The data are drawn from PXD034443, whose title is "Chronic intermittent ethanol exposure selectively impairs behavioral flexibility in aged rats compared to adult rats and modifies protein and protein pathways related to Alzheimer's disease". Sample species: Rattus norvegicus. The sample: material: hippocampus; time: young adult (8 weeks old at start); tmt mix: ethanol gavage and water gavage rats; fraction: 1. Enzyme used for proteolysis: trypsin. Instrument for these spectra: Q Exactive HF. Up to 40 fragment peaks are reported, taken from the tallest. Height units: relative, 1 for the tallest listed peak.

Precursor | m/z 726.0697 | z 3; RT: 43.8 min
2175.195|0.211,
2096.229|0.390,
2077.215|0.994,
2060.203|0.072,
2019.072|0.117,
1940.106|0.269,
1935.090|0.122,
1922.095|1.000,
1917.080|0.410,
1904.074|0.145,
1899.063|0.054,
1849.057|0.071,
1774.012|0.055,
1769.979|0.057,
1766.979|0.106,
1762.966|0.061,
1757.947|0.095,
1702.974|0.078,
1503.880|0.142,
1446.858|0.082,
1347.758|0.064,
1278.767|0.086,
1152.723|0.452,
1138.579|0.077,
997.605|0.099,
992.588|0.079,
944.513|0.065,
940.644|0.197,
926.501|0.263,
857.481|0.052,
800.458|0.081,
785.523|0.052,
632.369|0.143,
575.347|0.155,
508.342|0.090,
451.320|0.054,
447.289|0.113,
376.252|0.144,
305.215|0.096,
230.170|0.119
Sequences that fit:
  (+304.21)-AAQGPAGS(+79.97)PDK(+304.21)GK(+304.21) [confident, 99%]
Formula: C73[13C]21H158N19[15N]6O30P
Mass error: +0.1 ppm
Bond coverage: 10 of 12
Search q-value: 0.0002
Protein: SRC kinase signaling inhibitor 1 (Srcin1, Q9QXY2)
Residues: 1145-1157
Observed mass: 2175.187 Da
Peaks accounted for: whole tag at 305.215, b1 at 376.252, b2 at 447.289, y1 at 451.320, y2 at 508.342, b3 at 575.347, b4 at 632.369, b6 at 800.458, b7 at 857.481, b8-H3PO4 at 926.501, y3 at 940.644, b10-H3PO4 at 1138.579, y5 at 1152.723, y7-H3PO4 at 1278.767, y9-H3PO4 at 1446.858, y10-H3PO4 at 1503.880, y12-H3PO4 at 1702.974